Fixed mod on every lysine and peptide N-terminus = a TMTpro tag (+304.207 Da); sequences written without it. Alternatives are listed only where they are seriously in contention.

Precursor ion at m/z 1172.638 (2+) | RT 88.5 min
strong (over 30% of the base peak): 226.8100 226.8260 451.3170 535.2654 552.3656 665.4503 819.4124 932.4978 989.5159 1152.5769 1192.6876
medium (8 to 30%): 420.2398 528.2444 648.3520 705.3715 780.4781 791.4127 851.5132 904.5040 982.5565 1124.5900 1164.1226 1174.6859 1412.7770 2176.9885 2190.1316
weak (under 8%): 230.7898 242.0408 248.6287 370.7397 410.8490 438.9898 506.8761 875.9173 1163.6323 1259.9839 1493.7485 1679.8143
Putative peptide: DDLGNLGYPLMADLTK
Assignment confidence: 99%
Modifications: only the fixed ones
Chemical formula: C92[13C]14H172N20[15N]4O32S
Bond coverage: 14 of 15
Source protein: Thioredoxin peroxidase (Bd3525, Q6MHL7)
Residues: 86-101
Organism: Bdellovibrio bacteriovorus
Observed mass: 2343.261 Da
Marked peaks:
420.2398 → b1
451.3170 → y1
528.2444 → internal PLMAD
535.2654 → b2
552.3656 → y2
648.3520 → b3
665.4503 → y3
705.3715 → b4
780.4781 → y4
819.4124 → b5
851.5132 → y5
904.5040 → a6
932.4978 → b6
982.5565 → y6
989.5159 → b7
1124.5900 → a8
1152.5769 → b8
1163.6323 → p-H2O²⁺
1164.1226 → p-NH3²⁺
1174.6859 → y8-H2O
1192.6876 → y8
1412.7770 → y10
1493.7485 → b11
1679.8143 → b13

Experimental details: Organism(s): Bdellovibrio bacteriovorus HD100. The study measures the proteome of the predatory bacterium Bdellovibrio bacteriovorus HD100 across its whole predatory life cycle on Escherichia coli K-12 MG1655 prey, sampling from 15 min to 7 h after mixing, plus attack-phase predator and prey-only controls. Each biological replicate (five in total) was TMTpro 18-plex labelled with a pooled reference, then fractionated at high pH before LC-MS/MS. Recorded for this sample: strain: HD100 and K-12 MG1655; material: cell pellet; genotype: wild type; medium: Ca/HEPES buffer. Proteins were proteolysed with trypsin. Data acquired on Orbitrap Fusion Lumos.